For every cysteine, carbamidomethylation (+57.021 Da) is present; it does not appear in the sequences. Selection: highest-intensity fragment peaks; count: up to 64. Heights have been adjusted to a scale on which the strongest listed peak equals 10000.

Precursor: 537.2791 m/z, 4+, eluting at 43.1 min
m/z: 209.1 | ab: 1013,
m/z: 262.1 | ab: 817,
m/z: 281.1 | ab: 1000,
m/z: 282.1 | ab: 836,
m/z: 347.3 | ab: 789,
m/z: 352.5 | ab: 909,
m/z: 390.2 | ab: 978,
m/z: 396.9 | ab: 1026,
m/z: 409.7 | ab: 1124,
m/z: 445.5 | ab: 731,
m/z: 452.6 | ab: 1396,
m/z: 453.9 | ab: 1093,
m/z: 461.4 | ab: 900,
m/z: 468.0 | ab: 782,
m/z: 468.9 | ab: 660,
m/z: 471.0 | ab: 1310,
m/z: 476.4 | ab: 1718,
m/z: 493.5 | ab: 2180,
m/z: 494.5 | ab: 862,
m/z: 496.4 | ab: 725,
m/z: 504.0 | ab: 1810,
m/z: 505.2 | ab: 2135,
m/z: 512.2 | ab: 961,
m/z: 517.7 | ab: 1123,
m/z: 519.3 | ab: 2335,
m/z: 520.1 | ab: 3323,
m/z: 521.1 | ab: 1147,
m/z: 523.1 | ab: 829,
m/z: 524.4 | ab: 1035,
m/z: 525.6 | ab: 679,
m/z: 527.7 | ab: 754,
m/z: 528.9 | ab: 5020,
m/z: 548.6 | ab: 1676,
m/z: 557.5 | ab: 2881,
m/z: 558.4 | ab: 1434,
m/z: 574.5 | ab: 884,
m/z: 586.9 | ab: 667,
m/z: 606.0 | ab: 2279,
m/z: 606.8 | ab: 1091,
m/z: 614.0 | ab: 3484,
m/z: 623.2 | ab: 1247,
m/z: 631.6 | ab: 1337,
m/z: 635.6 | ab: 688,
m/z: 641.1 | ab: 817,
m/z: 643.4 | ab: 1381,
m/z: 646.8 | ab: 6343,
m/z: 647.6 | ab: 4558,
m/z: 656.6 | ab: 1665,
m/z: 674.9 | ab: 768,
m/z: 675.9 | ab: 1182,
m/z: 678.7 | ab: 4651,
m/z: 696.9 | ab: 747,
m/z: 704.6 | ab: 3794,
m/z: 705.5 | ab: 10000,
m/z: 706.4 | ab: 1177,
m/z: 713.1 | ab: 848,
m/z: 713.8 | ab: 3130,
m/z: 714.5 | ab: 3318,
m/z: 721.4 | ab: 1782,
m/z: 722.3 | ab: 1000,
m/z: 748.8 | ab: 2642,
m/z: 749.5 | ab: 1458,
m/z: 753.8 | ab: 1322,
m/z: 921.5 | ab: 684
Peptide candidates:
1) AHAGKLENIFETMGQDEKK	good
PTMs: none
Elemental formula: C92H148N26O31S
Precursor error: +16.2 ppm
Share of listed intensity explained: 18%
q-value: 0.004
Precursor neutral mass: 2145.087 Da
Residues whose order the peaks leave open: A1-H2, A3-I9, F10-E11, G14-Q15, D16-K19
Matched peaks: 209.1 = b2, 262.1 = b3-H2O, 468.0 = b9 2+, 519.3 = y4, 606.0 = b11 2+, 646.8 = y17 3+, 656.6 = b12 2+, 704.6 = y6, 713.1 = b13-H2O 2+

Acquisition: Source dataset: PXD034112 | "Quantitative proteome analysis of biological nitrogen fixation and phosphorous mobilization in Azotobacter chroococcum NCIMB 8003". Recorded for this sample: organism: Azotobacter chroococcum; strain: NCIMB 8003; material: cells. Protein digestion was performed with trypsin. Instrument used: Orbitrap Fusion. Fragmentation used: CID. MS2 resolution: low (0.5 m/z tolerance).